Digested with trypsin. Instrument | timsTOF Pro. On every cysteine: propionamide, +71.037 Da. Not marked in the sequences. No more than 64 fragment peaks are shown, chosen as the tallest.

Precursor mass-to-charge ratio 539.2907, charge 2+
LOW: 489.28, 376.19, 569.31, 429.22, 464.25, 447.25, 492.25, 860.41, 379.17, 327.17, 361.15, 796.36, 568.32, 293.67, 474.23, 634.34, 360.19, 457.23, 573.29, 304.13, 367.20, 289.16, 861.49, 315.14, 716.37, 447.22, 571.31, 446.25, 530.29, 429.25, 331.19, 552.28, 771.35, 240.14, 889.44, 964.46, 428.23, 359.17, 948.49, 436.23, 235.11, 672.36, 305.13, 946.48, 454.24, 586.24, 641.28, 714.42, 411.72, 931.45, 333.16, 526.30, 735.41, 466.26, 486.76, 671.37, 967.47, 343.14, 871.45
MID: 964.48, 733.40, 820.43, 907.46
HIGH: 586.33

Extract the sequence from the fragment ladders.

The 2+ precursor ion, m/z 539.2907, has neutral mass 1076.567 Da.

The y series goes from the C-terminus, and its starting value is water plus a proton (19.018):
y 289.16: +270.14 = a gap that fits N + R (order open)
y 376.19: +87.03 = S
y 489.28: +113.09 = L/I
y 586.33: +97.05 = P
y 733.40: +147.07 = F
y 820.43: +87.03 = S
y 907.46: +87.03 = S
y 964.48: +57.02 = G
Difference between MH+ and the last y ion: 113.09 = L/I

So far the sequence reads LGSSFPLS[270.14 Da], with masses in place of the unread parts. L is written for L/I.

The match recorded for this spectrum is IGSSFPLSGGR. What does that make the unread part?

270.14: GGR, 270.144 by calculation
Total: 1076.561 Da calculated, 1076.567 Da from the precursor.

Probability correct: 99%
Annotation: 289.16 is y3, 376.19 is y4, 489.28 is y5, 586.33 is y6, 293.67 is y6(2+), 733.40 is y7, 367.20 is y7(2+), 820.43 is y8, 907.46 is y9, 964.48 is y10, 492.25 is b5, 359.17 is y4-NH3, 568.32 is y6-H2O, 569.31 is y6-NH3, 716.37 is y7-NH3, 889.44 is y9-H2O, 946.48 is y10-H2O, 240.14 is b3-H2O, 327.17 is b4-H2O, 464.25 is a5, 530.29 is prec-H2O(2+), 235.11 is int SF